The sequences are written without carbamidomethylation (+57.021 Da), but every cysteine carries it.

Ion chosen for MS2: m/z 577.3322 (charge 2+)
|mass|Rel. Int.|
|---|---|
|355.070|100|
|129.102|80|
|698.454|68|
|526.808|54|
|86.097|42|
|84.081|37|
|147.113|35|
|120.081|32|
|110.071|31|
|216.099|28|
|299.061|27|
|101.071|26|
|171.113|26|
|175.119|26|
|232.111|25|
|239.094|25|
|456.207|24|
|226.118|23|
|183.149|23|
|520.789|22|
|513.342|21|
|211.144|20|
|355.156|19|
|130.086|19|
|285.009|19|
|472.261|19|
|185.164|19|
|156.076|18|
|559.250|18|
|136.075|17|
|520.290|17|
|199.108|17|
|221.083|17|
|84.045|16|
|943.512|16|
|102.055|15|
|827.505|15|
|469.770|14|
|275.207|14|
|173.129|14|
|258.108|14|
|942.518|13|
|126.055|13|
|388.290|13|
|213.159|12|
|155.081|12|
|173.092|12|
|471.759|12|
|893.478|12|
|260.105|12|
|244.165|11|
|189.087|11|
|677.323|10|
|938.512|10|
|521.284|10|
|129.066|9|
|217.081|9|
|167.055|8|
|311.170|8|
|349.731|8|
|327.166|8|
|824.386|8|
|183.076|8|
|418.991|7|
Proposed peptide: TPQEPGGVLKK
Certainty: confident
Modifications: none
Explained intensity: 39%
Backbone bonds with an ion: 7 of 10
Taxon: Mus musculus
Stretches of unproven order: P5-V8
Matched peaks: 84.045 [E-H2O immonium] | 84.081 [K-NH3 immonium] | 86.097 [L/I immonium] | 101.071 [Q immonium] | 102.055 [E immonium] | 129.102 [y1-H2O] | 130.086 [y1-NH3] | 147.113 [y1] | 171.113 [a2] | 199.108 [b2] | 275.207 [y2] | 311.170 [int PGGV] | 327.166 [b3] | 349.731 [y7²⁺] | 388.290 [y3] | 456.207 [b4] | 469.770 [y9-NH3²⁺] | 526.808 [y10²⁺] | 698.454 [y7]

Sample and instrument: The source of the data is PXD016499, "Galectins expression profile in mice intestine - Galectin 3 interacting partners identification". This one is from Mus musculus. Experimental condition: strain: C57BL/6; material: jejunum enterocytes. Proteins were proteolysed with trypsin. Fragmentation | HCD.